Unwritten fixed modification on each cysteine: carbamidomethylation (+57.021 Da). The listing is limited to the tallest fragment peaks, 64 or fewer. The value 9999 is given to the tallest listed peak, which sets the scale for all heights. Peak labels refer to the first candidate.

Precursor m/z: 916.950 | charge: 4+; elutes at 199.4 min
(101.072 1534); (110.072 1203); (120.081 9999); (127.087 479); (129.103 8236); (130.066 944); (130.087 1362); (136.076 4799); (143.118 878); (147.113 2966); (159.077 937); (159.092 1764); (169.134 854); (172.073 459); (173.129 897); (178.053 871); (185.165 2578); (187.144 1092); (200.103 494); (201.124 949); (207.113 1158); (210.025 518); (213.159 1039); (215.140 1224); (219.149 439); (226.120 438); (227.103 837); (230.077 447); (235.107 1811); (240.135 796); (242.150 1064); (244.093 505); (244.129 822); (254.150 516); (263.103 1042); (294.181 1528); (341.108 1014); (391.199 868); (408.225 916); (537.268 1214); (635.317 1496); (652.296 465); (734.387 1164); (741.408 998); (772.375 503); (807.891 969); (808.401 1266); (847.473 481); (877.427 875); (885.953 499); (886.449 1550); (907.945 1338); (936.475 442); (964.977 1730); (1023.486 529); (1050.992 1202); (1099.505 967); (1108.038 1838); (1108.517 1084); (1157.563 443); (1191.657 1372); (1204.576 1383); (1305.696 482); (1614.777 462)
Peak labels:
101.072  imm Q
120.081  imm F
129.103  y1-H2O
130.087  y1-NH3
136.076  imm Y
147.113  y1
159.077  int(GT)
172.073  int(NG)
173.129  int(SI-CO)
185.165  a2
201.124  int(SI)
213.159  b2
230.077  int(GGD)
235.107  int(DF-CO)
242.150  int(IQ)
244.093  int(EN)
244.129  int(KD)
263.103  int(DF)
294.181  y2
391.199  y3-NH3
408.225  y3
537.268  y4
652.296  y5
734.387  b6
772.375  y13++
807.891  y14++
847.473  b7
877.427  y16-NH3++
885.953  y16++
936.475  y17++
964.977  y18++
1050.992  y20++
1099.505  y21-NH3++
1108.038  y21++
1157.563  y22++
1614.777  y14
Call: VIKDFMIQGGDFVNGDGTGVASIYRGPFADENFK
Reliability: 90%
PTMs: none; Monoisotopic mass: 3663.7668 Da; Intensity explained: 68%; Bond coverage: 16 of 33; Measured neutral mass: 3663.771 Da; Order not shown by the fragments: V1-I2, K3-M6, Q8-F12, G15-D16, G19-V20, S22-A29

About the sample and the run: Organism of origin: Homo sapiens. Sample conditions: material: peripheral blood mononuclear cells; treatment: inflammatory stimulation; extract: cytoplasmic protein fraction; method: Q Exactive, shotgun LC-MS/MS. Digested with trypsin. Fragment ions were generated by HCD.